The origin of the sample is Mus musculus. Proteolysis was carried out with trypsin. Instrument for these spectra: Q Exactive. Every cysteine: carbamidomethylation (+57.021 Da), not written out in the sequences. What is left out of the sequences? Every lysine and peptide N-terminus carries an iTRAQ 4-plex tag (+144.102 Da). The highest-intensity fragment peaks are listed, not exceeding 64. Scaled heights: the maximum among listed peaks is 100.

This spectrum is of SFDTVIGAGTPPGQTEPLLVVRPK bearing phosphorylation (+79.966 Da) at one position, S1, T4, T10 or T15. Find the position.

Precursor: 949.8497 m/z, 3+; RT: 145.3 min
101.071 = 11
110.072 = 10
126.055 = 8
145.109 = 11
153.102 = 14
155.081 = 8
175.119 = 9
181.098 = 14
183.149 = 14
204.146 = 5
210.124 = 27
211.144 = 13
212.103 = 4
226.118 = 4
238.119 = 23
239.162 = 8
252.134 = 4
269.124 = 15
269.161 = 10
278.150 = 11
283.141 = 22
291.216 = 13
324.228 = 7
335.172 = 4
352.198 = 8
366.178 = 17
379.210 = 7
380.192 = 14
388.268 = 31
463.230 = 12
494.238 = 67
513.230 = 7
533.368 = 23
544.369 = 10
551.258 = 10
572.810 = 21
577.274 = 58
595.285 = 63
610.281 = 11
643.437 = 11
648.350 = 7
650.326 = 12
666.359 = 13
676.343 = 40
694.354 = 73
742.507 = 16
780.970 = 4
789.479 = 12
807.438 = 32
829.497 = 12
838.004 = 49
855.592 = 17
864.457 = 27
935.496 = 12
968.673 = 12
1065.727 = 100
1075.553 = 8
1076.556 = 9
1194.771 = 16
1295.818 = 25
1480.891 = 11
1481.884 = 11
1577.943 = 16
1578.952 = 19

T10 is the modified position, so the peptide reads SFDTVIGAGT[+79.9663]PPGQTEPLLVVRPK. y_14++ at 838.004, y_10 at 1295.818 and y_13 at 1577.943 will fit T10 but will not fit T15. Localization to T10 is in line with b_4 at 595.285, b_5 at 694.354 and b_6 at 807.438; localization to T4 is not. A modification at T10 accounts for b_3 at 494.238, b_4 at 595.285 and b_5 at 694.354, whereas one at S1 does not.

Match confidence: high, 99%
Fragment assignments:
101.071 imm Q
145.109 whole tag
155.081 internal-PG
183.149 internal-PL-CO
204.146 a_1
211.144 internal-PL
252.134 internal-PPG
283.141 internal-PGQ
291.216 y_1
324.228 internal-PLL
379.210 b_2
380.192 internal-PPGQ
388.268 y_2
494.238 b_3
513.230 internal-PGQTE
533.368 y_8++
544.369 y_3
577.274 b_4-H2O
595.285 b_4
610.281 internal-PPGQTE
643.437 y_4
666.359 a_5
676.343 b_5-H2O
694.354 b_5
742.507 y_5
780.970 y_13-NH3++
789.479 y_13++
807.438 b_6
829.497 y_14-NH3++
838.004 y_14++
855.592 y_6
864.457 b_7
935.496 b_8
968.673 y_7
1065.727 y_8
1075.553 b_10-H3PO4
1076.556 b_10-H3PO4 isotope
1194.771 y_9
1295.818 y_10
1480.891 y_12
1481.884 y_12 isotope
1577.943 y_13
1578.952 y_13 isotope